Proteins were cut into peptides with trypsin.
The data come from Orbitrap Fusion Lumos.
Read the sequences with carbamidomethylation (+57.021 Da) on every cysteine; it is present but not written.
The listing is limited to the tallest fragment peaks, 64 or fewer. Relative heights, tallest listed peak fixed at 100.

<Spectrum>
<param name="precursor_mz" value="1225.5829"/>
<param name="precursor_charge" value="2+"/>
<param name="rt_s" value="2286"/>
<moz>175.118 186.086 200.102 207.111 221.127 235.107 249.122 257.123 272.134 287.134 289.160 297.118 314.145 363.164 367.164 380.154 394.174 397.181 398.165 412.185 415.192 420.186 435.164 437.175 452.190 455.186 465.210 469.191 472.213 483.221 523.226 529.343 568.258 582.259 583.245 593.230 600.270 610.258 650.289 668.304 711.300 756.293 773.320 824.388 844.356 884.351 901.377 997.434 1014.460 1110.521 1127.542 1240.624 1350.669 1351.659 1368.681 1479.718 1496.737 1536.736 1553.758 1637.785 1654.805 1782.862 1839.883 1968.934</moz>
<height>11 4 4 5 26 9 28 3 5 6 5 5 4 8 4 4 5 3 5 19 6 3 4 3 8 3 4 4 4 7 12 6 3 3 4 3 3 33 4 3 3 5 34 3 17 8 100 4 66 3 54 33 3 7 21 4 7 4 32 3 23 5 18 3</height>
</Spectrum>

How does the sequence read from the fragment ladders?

Neutral precursor mass: 2449.151 Da, from m/z 1225.5829 at charge 2+.

Reading from the C-terminal end, the y series starts at water plus a proton (19.018):
y1 175.118: +156.100 = R
y2 289.160: +114.042 = N
y3 452.190: +163.030 = M(+31.99)
y4 523.226: +71.036 = A
y5 610.258: +87.032 = S
y6 773.320: +163.062 = Y
y7 844.356: +71.036 = A
y8 901.377: +57.021 = G
y9 1014.460: +113.083 = L/I
y10 1127.542: +113.082 = L/I
y11 1240.624: +113.082 = L/I
y12 1368.681: +128.057 = Q
y13 1496.737: +128.056 = Q
y14 1553.758: +57.021 = G
y15 1654.805: +101.047 = T
y16 1782.862: +128.057 = Q
y17 1839.883: +57.021 = G
Between the last y ion and the whole peptide (MH+): 610.28 = an unread stretch

From the N-terminus, the b series, with one proton (1.007) as its origin:
b2 249.122: +248.115 = maybe F + T; order not shown
b3 412.185: +163.063 = Y
b4 483.221: +71.036 = A
b6 668.304: +185.083 = maybe A + N, or G + Q; order not shown

The complement of y 1839.883 lies 128.06 from b 483.221: Q

Result: [gap 248.115]YAQGQTGQQLLLGAYSAM[+31.9898]NR, incomplete where a mass is shown. L stands for leucine or isoleucine, which have the same mass.

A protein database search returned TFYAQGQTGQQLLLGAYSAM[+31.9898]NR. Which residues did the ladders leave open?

TF weighs 248.116, for the gap of 248.115.
Whole peptide: calculated 2449.170 Da, measured 2449.151.

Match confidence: 0.90
Peaks accounted for: y1 at 175.12, y2 at 289.16, y3 at 452.19, y4 at 523.23, y5 at 610.26, y6 at 773.32, y7 at 844.36, y8 at 901.38, y9 at 1014.46, y10 at 1127.54, y11 at 1240.62, y12 at 1368.68, y13 at 1496.74, y14 at 1553.76, y15 at 1654.81, y16 at 1782.86, y17 at 1839.88, b2 at 249.12, b3 at 412.19, b4 at 483.22, b6 at 668.30, y2-17 at 272.13, y3-17 at 435.16, y5-17 at 593.23, y6-17 at 756.29, y8-17 at 884.35, y9-17 at 997.43, y10-17 at 1110.52, y12-18 at 1350.67, y12-17 at 1351.66, y13-17 at 1479.72, y14-17 at 1536.74, y15-17 at 1637.79, b3-18 at 394.17, b4-18 at 465.21, b6-18 at 650.29, a2 at 221.13, internal-QG at 186.09, internal-AQ at 200.10, internal-YA-28 at 207.11, internal-YA at 235.11, internal-QQ at 257.12, internal-GQT at 287.13, internal-QGQ at 314.15, internal-YAQ at 363.16, internal-QGQT at 415.19, internal-YAQG at 420.19